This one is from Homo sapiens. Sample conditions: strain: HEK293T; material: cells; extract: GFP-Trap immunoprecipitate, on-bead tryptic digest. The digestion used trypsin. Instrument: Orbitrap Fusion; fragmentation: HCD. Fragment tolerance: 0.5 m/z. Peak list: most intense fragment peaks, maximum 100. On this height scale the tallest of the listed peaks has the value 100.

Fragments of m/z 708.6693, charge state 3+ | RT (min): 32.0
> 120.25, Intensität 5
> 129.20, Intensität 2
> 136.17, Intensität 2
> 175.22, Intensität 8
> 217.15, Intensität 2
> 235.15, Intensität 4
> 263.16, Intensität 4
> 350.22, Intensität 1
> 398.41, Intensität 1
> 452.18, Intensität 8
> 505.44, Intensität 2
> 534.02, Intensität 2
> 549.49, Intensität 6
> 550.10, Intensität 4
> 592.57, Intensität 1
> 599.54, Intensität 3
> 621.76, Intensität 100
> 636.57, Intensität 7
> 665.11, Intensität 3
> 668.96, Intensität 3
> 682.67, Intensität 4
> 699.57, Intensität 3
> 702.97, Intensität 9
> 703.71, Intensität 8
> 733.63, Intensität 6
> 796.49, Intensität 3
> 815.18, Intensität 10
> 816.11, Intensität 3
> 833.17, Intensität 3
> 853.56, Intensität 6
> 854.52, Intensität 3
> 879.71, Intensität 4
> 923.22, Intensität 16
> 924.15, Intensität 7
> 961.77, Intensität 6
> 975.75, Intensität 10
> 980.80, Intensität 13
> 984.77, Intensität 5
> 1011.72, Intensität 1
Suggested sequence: FDSEYERMGRGPGPLQER, probability 99%
Formula: C90H138N28O30S
Theoretical neutral mass: 2122.9854 Da
Mass error: +0.3 ppm
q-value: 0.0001
Residues whose order the peaks leave open: F1-D2, E4-E6, M8-G9, G13-E17
Fragment annotation: 621.76 is y16^3+; 923.22 is y16-17^2+; 980.80 is y17-17^2+; 975.75 is b17^2+; 815.18 is y14-17^2+; 702.97 is parent-18^3+; 452.18 is y12^3+; 175.22 is y1; 636.57 is b10^2+; 853.56 is y8; 263.16 is b2; 235.15 is a2; 699.57 is y6; 854.52 is y8 isotope; 796.49 is y7; 599.54 is y11^2+; 665.11 is b11^2+; 136.17 is Y immonium; 505.44 is y9^2+; 350.22 is b3